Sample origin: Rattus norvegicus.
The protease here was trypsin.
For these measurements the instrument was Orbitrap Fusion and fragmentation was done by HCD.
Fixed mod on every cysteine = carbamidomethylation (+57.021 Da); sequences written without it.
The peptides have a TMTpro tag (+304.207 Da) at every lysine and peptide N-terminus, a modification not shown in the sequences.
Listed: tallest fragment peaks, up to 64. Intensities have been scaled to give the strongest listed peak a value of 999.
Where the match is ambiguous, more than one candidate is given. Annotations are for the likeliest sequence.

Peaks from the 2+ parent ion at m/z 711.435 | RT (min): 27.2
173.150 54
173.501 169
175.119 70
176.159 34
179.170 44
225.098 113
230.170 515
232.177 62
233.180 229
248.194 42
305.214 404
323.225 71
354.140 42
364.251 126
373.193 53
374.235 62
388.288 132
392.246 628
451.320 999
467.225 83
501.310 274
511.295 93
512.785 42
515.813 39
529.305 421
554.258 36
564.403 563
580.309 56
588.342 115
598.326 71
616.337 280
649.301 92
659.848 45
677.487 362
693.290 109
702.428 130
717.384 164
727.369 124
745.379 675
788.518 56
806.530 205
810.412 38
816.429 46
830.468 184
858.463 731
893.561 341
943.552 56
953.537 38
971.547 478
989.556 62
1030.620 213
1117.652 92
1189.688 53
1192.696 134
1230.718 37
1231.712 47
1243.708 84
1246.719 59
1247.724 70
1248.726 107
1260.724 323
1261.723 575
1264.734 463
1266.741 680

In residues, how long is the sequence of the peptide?
Residues: 7.

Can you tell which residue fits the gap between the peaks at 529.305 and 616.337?
For a gap of 87.032, the match is serine (S), with residue mass 87.032.

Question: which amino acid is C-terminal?
Lysine (K)

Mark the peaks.
451.320 -> y1+, 564.403 -> y2+, 677.487 -> y3+, 806.530 -> y4+, 893.561 -> y5+, 1030.620 -> y6+, 515.813 -> y6++, 392.246 -> b1+, 529.305 -> b2+, 616.337 -> b3+, 745.379 -> b4+, 373.193 -> b4++, 858.463 -> b5+, 971.547 -> b6+, 788.518 -> y4-H2O+, 511.295 -> b2-H2O+, 598.326 -> b3-H2O+, 727.369 -> b4-H2O+, 953.537 -> b6-H2O+, 364.251 -> a1+, 501.310 -> a2+, 588.342 -> a3+, 717.384 -> a4+, 830.468 -> a5+, 943.552 -> a6+, 702.428 -> p-H2O++, 225.098 -> int(HS), 354.140 -> int(HSE), 467.225 -> int(HSEL), 305.214 -> intact tag

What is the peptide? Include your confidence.
SHSELLK (prob. 0.85) or SHSELIK (prob. 0.15)
Leucine and isoleucine cannot be told apart here.

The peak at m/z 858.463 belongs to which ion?
The ion b5+ accounts for m/z 858.463: the first 5 residues (SHSEL), charge 1+.

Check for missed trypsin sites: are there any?
No missed sites.